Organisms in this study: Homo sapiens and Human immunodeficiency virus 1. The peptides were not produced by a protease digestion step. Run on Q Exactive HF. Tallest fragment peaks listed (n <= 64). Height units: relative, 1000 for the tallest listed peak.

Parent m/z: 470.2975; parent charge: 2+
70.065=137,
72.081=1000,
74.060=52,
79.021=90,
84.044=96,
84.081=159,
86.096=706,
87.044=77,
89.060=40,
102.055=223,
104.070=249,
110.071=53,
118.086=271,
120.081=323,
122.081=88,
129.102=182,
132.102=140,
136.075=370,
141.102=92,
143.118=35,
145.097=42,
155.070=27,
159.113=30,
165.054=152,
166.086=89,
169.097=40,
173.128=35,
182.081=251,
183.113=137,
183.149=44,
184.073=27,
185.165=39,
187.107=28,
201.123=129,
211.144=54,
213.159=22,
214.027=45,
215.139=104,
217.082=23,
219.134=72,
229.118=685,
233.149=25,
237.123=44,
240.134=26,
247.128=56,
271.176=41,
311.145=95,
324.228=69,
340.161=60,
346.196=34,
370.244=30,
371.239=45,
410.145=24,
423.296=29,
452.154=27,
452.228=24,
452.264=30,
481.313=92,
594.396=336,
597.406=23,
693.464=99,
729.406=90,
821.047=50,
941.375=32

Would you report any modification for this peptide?
No, there is none to report.

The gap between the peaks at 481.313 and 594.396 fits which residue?
A difference of 113.083 is observed; it matches leucine or isoleucine (L/I), residue mass 113.084.

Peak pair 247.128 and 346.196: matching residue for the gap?
Taking the difference yields 99.068, in agreement with valine (V), residue mass 99.068.

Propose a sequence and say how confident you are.
KAAPLIVEV, probability 0.99

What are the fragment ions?
imm V 72.081 | imm L/I 86.096 | y2-18 229.118 | b6 594.396 | y1 118.086 | imm E 102.055 | imm K-17 84.081 | imm P 70.065 | b2-17 183.113 | b7 693.464 | imm E-18 84.044 | b5 481.313 | internal AP-28 141.102 | internal PLI 324.228 | y2 247.128 | internal PL 211.144 | internal PL-28 183.149 | b3 271.176 | internal AP 169.097 | internal IV-28 185.165 | y3 346.196 | internal PLIV 423.296 | internal AAP 240.134 | internal IV 213.159

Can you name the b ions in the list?
b3, b5, b6 and b7.

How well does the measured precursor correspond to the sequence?
Calc. m/z 470.2973, error +0.4 ppm.

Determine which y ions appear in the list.
y1, y2 and y3.